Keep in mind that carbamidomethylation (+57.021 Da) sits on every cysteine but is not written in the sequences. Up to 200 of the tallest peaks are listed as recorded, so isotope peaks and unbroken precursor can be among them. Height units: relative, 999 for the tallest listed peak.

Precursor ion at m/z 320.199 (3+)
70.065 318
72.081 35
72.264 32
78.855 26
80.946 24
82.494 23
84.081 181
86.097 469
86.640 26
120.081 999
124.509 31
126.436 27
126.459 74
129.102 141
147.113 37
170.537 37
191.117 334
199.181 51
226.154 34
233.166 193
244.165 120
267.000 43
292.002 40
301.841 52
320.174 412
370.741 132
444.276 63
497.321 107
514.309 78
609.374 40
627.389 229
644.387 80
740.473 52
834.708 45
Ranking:
* AFLIRNPK, very high
Modified residues: none | Chemical formula: C45H75N13O10 | Calculated monoisotopic mass: 957.5760 Da | Explained intensity: 72% | Protein: Ribosome-associated complex subunit SSZ1 (SMACR_01370, A0A8S8ZW18) | Protein positions: 66-73 | Precursor neutral mass: 957.575 Da | Order taken from the database: R5-N6
Fragment ions: imm P (70.065); imm K-NH3 (84.081); imm L/I (86.097); imm F (120.081); y1-H2O (129.102); y1 (147.113); a2 (191.117); y2-H2O (226.154); y2 (244.165); y6 2+ (370.741); y7 2+ (444.276); int. LIRN (497.321); y4 (514.309); y5 (627.389); y6 (740.473)

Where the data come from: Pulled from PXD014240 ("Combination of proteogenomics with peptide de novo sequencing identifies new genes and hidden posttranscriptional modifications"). Source species: Sordaria macrospora. Experimental condition: strain: R19027 (wild type); genotype: wild type; genome: PRJNA391581; material: mycelium; time: 7 days; medium: BMM liquid medium; method: trypsin digestion, pH 8. Proteins were digested with trypsin.